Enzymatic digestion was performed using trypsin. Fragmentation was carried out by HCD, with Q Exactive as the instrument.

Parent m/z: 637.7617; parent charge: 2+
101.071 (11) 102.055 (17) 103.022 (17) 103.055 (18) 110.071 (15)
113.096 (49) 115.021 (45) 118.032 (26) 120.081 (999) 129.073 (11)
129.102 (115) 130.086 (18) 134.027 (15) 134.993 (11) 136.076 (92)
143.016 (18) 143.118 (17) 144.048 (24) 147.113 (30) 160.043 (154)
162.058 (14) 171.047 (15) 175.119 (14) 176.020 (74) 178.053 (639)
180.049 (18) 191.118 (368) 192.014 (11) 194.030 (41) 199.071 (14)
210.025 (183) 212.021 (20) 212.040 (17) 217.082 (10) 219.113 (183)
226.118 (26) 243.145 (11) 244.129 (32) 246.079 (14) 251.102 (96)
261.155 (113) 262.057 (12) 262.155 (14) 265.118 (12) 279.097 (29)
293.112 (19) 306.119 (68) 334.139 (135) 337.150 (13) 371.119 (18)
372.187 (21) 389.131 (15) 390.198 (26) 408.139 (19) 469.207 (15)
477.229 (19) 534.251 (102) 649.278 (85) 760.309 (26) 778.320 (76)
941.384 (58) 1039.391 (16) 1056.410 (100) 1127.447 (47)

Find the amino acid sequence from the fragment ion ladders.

The precursor ion (m/z 637.7617, charge 2+) has a neutral mass of 1273.509 Da.

Here is the y series, read from the C-terminus and starting from water plus a proton (19.018):
y1 147.113: +128.095 = K
y2 261.155: +114.042 = N
y3 390.198: +129.043 = E
y4 477.229: +87.031 = S
y5 534.251: +57.022 = G
y6 649.278: +115.027 = D
y7 778.320: +129.042 = E
y8 941.384: +163.064 = Y
y9 1056.410: +115.026 = D
y10 1127.447: +71.037 = A
Delta (MH+ - last y): 147.07 = F

In the b series, reading runs from the N-terminus and begins at a proton (1.007):
b2 219.113: +218.106 = a gap that fits A + F (order open)
b3 334.139: +115.026 = D

With a calculated mass of 1273.510 Da, FADYEDGSENK is the matched peptide.

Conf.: 0.99
Fragment ions:
  102.055 immonium E
  120.081 immonium F
  129.102 y1-H2O
  130.086 y1-NH3
  136.076 immonium Y
  147.113 y1
  191.118 a2
  199.071 int(SE-H2O)
  217.082 int(SE)
  219.113 b2
  243.145 y2-H2O
  244.129 y2-NH3
  251.102 int(DY-CO)
  261.155 y2
  265.118 int(YE-CO)
  279.097 int(DY)
  293.112 int(YE)
  334.139 b3
  372.187 y3-H2O
  389.131 int(EDGS)
  390.198 y3
  408.139 int(DYE)
  477.229 y4
  534.251 y5
  649.278 y6
  760.309 y7-H2O
  778.320 y7
  941.384 y8
  1039.391 y9-NH3
  1056.410 y9
  1127.447 y10